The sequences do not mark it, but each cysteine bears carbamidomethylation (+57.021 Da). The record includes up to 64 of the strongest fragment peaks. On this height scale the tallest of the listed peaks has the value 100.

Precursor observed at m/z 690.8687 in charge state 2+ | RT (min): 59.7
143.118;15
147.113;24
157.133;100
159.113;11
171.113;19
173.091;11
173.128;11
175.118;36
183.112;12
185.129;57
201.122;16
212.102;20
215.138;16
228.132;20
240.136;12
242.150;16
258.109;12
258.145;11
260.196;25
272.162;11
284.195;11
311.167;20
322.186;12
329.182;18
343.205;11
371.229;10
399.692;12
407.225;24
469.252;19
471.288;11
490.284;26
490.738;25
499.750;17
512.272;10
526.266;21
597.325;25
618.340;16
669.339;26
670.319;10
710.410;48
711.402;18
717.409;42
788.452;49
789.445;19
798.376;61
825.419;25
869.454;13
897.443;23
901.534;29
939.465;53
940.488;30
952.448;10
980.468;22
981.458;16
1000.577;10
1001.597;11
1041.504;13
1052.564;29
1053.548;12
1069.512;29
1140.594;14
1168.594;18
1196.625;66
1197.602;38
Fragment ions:
157.133  a2
1196.625  y10
185.129  b2
939.465  y7
710.410  y5
175.118  y1
1052.564  y8
825.419  y6
597.325  y4
311.167  b4-18
469.252  y3
329.182  b4
242.150  b3
322.186  y2
240.136  internal LGS-18
258.145  internal LGS
371.229  internal LGSL
Sequences that fit:
1. ALGSLNDLQFFR (0.99)
Modified residues: none; Precursor error: +2.2 ppm; Backbone bonds with an ion: 10 of 11; From protein: Zinc-alpha-2-glycoprotein (AZGP1, P25311); Residues: 49-60; Measured neutral mass: 1379.723 Da; Specificity: one end was not made by the enzyme; Order not fixed by the main ion series: A1-L2

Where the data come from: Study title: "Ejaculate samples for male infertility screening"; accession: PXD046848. The sample was sourced from Homo sapiens. The study compares the proteome of whole ejaculate with the proteomes of seminal plasma and spermatozoa separated from the same ejaculate. The aim is to judge whether ejaculate can serve as a simple specimen for protein markers of male fertility. Semen came from three healthy normozoospermic fertile donors; each fraction was measured by label-free shotgun proteomics with technical replicate injections. Sample conditions: material: spermatozoa; clinical group: healthy normozoospermic fertile. Enzyme used for proteolysis: trypsin. The experiment used Q Exactive HF as its mass spectrometer.